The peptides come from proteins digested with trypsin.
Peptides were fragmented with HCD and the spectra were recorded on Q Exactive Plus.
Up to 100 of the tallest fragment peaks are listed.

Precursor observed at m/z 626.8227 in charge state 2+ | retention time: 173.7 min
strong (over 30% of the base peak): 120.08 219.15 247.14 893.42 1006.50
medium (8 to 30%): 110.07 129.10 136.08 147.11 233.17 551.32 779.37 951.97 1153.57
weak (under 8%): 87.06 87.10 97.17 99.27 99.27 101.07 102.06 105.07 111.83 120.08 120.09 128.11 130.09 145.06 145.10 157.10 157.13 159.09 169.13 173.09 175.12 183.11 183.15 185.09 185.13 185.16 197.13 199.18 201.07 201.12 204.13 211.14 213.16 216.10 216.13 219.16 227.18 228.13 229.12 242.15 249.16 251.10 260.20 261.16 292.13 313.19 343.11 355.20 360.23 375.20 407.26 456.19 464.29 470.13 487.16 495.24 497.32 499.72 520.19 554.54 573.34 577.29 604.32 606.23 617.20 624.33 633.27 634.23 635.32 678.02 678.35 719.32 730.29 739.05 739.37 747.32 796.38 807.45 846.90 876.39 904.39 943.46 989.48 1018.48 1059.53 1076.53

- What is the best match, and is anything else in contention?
  VFINC[Nethylmaleimide]SGFIK
Estimated confidence: 99%

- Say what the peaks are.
  87.06: imm(N)
120.08: imm(F)
129.10: y1-H2O+
130.09: y1-NH3+
145.06: internal SG
147.11: y1+
219.15: a2+
228.13: internal IN
233.17: internal FI-CO
247.14: b2+
260.20: y2+
261.16: internal FI
292.13: internal SGF
343.11: internal NC[Nethylmaleimide]
360.23: b3+
375.20: internal FIN
407.26: y3+
456.19: internal INC[Nethylmaleimide]
464.29: y4+
487.16: internal NC[Nethylmaleimide]SG
495.24: y8-NH3++
520.19: internal C[Nethylmaleimide]SGF
551.32: y5+
577.29: y9++
779.37: y6+
876.39: y7-NH3+
893.42: y7+
989.48: y8-NH3+
1006.50: y8+
1153.57: y9+

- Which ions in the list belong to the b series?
  b2 and b3.

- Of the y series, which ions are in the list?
  y1, y2, y3, y4, y5, y6, y7, y8 and y9.

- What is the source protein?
  Transcription elongation factor SPT6 (Spt6, Q9W420), residues 1031 to 1040 (not unique: other genes encoding it, 1).

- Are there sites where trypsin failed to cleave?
  No site was missed.